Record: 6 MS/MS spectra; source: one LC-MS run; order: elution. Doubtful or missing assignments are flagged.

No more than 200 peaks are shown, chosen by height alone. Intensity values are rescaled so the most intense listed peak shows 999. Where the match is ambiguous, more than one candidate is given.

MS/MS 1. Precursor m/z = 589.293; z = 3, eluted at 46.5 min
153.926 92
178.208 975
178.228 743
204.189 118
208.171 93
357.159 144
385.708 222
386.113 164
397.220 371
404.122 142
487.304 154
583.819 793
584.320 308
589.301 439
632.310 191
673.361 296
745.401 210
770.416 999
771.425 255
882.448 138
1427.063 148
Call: ENC[Carbamidomethyl]PVPGK[GG]PGEAVAAR
Confidence: 90%
Peak annotations: y8 (770.416); y11++ (583.819); internal PGK[GG] (397.220); y11++ 13C (584.320); y7 (673.361); y8 13C (771.425); y8++ (385.708); b3-H2O (386.113); y5 (487.304); internal C[Carbamidomethyl]PV (357.159); b3 (404.122)

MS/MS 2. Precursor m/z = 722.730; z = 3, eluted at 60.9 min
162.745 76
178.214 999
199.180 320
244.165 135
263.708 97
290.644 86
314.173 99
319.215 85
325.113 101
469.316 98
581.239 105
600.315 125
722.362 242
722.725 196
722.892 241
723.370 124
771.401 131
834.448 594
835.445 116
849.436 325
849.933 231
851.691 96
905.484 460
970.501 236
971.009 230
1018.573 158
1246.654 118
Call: LIK[GG]GVIVDKDFSHPQMPK
Confidence: 90%
Peak annotations: y15++ (849.436); a2 (199.180); y16++ (970.501); y15++ 13C (849.933); y16++ 13C (971.009); precursor+++ (722.725); y2 (244.165); y13++ (771.401); y5 (600.315); b3 (469.316)

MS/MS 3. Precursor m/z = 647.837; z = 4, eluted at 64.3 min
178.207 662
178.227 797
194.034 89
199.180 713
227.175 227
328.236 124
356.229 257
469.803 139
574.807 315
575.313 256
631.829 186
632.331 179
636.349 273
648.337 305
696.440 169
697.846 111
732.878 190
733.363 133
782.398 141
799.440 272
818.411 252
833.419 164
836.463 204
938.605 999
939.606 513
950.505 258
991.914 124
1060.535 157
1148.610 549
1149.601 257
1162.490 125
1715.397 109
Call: LIGDAAK[GG]NQVAMNPTNTVFDAKR
Confidence: 90%
Peak annotations: a2 (199.180); y10 (1148.610); y10++ (574.807); y5 (636.349); y8 (950.505); y10++ 13C (575.313); b2 (227.175); y7 (836.463); y11++ (631.829); y11++ 13C (632.331); y14++ (782.398)

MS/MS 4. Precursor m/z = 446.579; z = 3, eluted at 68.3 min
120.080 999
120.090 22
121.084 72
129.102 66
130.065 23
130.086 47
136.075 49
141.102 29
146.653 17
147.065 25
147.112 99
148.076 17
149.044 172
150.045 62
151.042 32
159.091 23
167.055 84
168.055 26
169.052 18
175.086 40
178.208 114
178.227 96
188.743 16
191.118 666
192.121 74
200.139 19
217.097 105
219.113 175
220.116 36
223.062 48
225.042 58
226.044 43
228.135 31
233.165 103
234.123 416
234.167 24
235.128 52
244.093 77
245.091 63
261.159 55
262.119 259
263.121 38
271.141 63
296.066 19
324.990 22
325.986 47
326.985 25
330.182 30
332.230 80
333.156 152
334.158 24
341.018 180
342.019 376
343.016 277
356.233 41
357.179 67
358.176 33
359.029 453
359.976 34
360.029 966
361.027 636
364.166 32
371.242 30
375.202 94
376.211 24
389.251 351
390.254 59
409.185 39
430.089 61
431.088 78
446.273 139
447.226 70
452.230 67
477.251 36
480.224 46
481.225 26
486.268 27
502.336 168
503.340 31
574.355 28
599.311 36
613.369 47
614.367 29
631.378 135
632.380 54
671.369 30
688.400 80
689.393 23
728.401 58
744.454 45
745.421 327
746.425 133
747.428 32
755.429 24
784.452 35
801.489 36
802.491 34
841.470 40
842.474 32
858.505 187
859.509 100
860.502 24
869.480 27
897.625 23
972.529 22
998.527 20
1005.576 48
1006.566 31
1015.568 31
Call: AFNFLNEIK[GG]K
Confidence: 99%
Peak annotations: Imm-F (120.080); a2 (191.118); y2 (389.251); y5 (745.421); y6 (858.505); b2 (219.113); y3 (502.336); b3 (333.156); y4 (631.378); y5 13C (746.425); y6 13C (859.509); y1 (147.112); internal NFL (375.202); a2 13C (192.121); Imm-F 13C (121.084); internal LNE (357.179); a4 (452.230); y1-H2O (129.102); y2 13C (390.254); y5-NH3 (728.401); y4 13C (632.380); y7 (1005.576); y4-H2O (613.369); y1-NH3 (130.086); b4 (480.224); y6-NH3 (841.470); internal FNF (409.185); internal NEIK[GG] (599.311); b2 13C (220.116); y6-NH3 13C (842.474); y5 13C2 (747.428); y3 13C (503.340); y2-H2O (371.242); y4-H2O 13C (614.367); b4 13C (481.225); b3 13C (334.158)

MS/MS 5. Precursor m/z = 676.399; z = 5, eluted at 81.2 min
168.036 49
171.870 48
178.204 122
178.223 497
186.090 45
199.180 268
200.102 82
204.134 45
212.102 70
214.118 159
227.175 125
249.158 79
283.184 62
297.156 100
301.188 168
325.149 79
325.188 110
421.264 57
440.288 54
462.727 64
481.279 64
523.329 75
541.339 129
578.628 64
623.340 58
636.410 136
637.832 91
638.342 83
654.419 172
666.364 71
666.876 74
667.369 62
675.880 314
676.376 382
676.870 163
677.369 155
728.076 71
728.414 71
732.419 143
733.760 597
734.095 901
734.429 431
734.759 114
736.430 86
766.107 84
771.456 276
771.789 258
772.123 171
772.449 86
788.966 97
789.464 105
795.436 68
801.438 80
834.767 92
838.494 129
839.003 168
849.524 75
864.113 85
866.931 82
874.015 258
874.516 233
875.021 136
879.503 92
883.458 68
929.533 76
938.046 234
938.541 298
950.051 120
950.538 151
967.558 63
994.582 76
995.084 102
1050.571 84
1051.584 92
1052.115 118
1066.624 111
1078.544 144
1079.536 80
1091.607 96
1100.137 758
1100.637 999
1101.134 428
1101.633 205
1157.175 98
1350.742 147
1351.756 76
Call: LLGGVTIAQGGVLPNIQAVLLPKK[GG]TESHKPGK
Confidence: 55%
Alternative assignments: LLGGVTIAQGGVLPNIQAVLLPK[GG]KTESHKPGK (confidence 35%); LLGGVTIAQGGVLPNIQAVLLPKKTESHK[GG]PGK (confidence 5%)
Positional isomers that this scan does not fully resolve.
Peak annotations, assuming the first: y19++ 13C (1100.637); y19+++ 13C (734.095); y19++ (1100.137); y19+++ (733.760); y19+++ 13C2 (734.429); y19++ 13C2 (1101.134); y16++ 13C (938.541); y20+++ (771.456); a2 (199.180); y15++ (874.015); y20+++ 13C (771.789); y16++ (938.046); y15++ 13C (874.516); y19++ 13C3 (1101.633); b7 (654.419); y20+++ 13C2 (772.123); y3 (301.188); y14++ 13C (839.003); internal GGV (214.118); b11-NH3 (950.538); y11 (1350.742); y12++ (732.419); b7-H2O (636.410); y15++ 13C2 (875.021); b6 (541.339); y14++ (838.494); b2 (227.175); y19+++ 13C3 (734.759); b12 (1066.624); internal LPN (325.188); y13++ 13C (789.464); y17++ 13C (995.084); y13++ (788.966); y19-NH3++ (1091.607); internal AQ (200.102); y16-NH3++ (929.533); y11 13C (1351.756); y17++ (994.582); b6-H2O (523.329); y11-H2O++ (666.876); internal PN (212.102); y8 (883.458); b11 (967.558); b5 (440.288); y2 (204.134)

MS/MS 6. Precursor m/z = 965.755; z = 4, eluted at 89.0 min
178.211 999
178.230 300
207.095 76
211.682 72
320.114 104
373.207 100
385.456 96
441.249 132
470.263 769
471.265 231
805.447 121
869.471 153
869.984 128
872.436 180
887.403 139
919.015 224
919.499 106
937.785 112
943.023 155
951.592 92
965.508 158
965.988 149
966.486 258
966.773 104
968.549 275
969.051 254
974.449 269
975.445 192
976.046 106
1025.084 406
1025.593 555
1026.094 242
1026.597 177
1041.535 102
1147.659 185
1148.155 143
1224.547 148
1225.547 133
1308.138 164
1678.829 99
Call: KPLLESGTLGTK[GG]GNVQVVIPFLTESYSSSQDPPEK
Confidence: 50%
Alternative assignments: K[GG]PLLESGTLGTKGNVQVVIPFLTESYSSSQDPPEK (confidence 40%)
Positional isomers that this scan does not fully resolve.
Peak annotations, assuming the first: y4 (470.263); b19++ 13C (1025.593); b19++ (1025.084); b18++ (968.549); y9 (974.449); b18++ 13C (969.051); b19++ 13C2 (1026.094); y4 13C (471.265); b17++ (919.015); y9 13C (975.445); b19++ 13C3 (1026.597); b16++ (869.471); y11 (1224.547); y8 (887.403); y11 13C (1225.547); internal NVQV (441.249); b15++ (805.447); y3 (373.207)

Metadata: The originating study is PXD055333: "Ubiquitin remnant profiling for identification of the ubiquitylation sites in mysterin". Source species: Homo sapiens. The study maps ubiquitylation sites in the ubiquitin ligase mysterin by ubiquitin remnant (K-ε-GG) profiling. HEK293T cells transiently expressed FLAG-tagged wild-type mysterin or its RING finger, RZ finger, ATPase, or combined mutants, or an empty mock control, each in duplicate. Experimental condition: strain: HEK293T; material: cells; genotype: mysterin RZ finger mutant (H4509A) overexpression; extract: K-ε-GG ubiquitin remnant peptide enrichment. Peptides were produced with trypsin as the protease. How were the spectra acquired? On Orbitrap Fusion Lumos, using HCD.